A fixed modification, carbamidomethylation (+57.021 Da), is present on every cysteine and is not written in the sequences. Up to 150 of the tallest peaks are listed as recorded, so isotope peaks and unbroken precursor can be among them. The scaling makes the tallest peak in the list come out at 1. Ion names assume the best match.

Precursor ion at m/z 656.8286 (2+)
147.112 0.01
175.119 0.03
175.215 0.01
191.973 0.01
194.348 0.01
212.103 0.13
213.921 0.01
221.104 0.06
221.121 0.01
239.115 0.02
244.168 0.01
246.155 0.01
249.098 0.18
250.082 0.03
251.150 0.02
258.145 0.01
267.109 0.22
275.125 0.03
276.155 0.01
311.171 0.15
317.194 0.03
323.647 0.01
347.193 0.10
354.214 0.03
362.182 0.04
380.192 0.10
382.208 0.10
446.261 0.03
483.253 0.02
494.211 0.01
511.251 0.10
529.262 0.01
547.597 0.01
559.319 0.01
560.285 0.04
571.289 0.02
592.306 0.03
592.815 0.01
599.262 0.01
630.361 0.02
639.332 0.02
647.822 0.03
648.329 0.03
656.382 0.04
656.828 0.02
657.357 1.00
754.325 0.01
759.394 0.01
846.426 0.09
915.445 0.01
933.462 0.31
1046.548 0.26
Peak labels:
- 175.119: y1 +R
- 246.155: y2 +A
- 317.194: y3 +A
- 559.319: y5 +LE
- 630.361: y6 +A
- 759.394: y7 +E
- 846.426: y8 +S
- 933.462: y9 +S
- 1046.548: y10 +L
- 592.306: y11 2+ +H
- 267.109: b2 +EH
- 380.192: b3 +L
- 754.325: b7
- 915.445: y9-H2O
- 249.098: b2-H2O
- 362.182: b3-H2O
- 239.115: a2
- 647.822: parent-H2O 2+
- 656.828: parent 2+
- 251.150: HL internal
- 648.329: parent-H2O 2+ iso1
Rank 1: EHLSSEALEAAR
Confidence: firm
PTMs: none
Calculated monoisotopic mass: 1311.6419 Da
Observed mass: 1311.643 Da
Order taken from the database: L8-E9

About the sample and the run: The sample material stems from Caenorhabditis elegans. The sample: material: whole worm lysate, RNA bait pulldown; time: gravid adult; medium: NGM plates with E. coli HB101. Protein digestion was performed with trypsin. Spectra were acquired on Q Exactive. Fragment peaks have been charge-reduced to 1+ wherever their charge could be determined.